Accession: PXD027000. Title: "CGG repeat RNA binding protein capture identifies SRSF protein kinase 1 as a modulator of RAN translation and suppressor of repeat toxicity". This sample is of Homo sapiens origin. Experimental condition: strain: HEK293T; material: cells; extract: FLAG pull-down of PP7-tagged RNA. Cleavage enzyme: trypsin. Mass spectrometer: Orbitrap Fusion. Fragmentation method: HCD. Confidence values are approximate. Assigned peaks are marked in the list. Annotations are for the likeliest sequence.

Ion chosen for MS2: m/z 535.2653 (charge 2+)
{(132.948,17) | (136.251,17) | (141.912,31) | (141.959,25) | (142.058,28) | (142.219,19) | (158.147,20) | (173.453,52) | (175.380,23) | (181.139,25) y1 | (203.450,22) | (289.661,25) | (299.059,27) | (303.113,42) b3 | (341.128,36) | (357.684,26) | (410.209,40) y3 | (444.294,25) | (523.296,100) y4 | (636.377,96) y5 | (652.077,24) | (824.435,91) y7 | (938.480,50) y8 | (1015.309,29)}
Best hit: MNGMLLNDR(+6)
Reliability: very strong, 99%
PTMs: a heavy SILAC label on R9
Molecular formula: C36[13C]6H74N14O14S2
Calculated mass: 1068.5152 Da
Backbone bonds with an ion: 7 of 8
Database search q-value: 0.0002
Observed mass: 1068.516 Da